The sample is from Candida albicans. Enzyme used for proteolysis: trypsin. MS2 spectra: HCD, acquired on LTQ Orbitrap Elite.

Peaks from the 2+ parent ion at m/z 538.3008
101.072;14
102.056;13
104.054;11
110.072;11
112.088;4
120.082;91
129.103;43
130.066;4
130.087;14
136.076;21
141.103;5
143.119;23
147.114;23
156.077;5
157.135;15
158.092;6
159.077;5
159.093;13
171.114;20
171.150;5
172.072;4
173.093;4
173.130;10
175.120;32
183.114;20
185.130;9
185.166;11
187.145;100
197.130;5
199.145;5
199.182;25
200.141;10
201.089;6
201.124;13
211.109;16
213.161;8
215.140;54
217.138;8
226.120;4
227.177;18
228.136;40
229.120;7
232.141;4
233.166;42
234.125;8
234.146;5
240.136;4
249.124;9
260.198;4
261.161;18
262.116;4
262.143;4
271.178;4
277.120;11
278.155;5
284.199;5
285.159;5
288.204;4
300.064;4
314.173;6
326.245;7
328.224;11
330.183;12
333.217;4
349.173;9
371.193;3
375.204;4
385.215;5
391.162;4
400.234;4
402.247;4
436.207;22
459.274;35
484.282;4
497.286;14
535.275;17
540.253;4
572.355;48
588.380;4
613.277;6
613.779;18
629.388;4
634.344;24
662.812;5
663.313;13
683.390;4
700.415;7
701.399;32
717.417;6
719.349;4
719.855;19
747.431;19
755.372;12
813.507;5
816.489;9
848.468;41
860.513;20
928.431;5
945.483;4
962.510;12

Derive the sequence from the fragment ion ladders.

The neutral mass calculated from the precursor m/z 538.3008 and charge 2+ is 1074.587 Da.

y fragments, read from the C-terminus, starting with one water and one proton (19.018):
y1 175.120: +156.102 = R
y2 288.204: +113.084 = L/I
y3 402.247: +114.043 = N
y4 459.274: +57.027 = G
y5 572.355: +113.081 = L/I
y6 701.399: +129.044 = E
y7 848.468: +147.069 = F
y8 962.510: +114.042 = N
The last y ion falls 113.08 short of MH+, which corresponds to L/I

We read the b series from the N-terminus, starting from a proton (1.007):
b2 228.136: +227.129 = possibly A + R, or L/I + N, or Q + V (order not shown)
b3 375.204: +147.068 = F

The match is LNFEIGNIR (calculated mass 1074.582 Da). Caveat: nothing in these steps tells L from I.

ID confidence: secure
Peak identities: 102.056 -> imm. E | 112.088 -> imm. R-NH3 | 120.082 -> imm. F | 158.092 -> y1-NH3 | 175.120 -> y1 | 200.141 -> a2 | 211.109 -> b2-NH3 | 228.136 -> b2 | 271.178 -> y2-NH3 | 285.159 -> internal IGN | 288.204 -> y2 | 375.204 -> b3 | 391.162 -> internal NFE | 402.247 -> y3 | 459.274 -> y4 | 572.355 -> y5 | 683.390 -> y6-H2O | 701.399 -> y6 | 848.468 -> y7 | 945.483 -> y8-NH3 | 962.510 -> y8
Probable second peptide in the scan: TLLIVVSSDK, 2+, precursor 537.83. Ions: 147.114 -> y1 | 215.140 -> b2 | 262.143 -> y2 | 328.224 -> b3 | 349.173 -> y3 | 436.207 -> y4 | 535.275 -> y5 | 634.344 -> y6 | 747.431 -> y7 | 813.507 -> b8 | 860.513 -> y8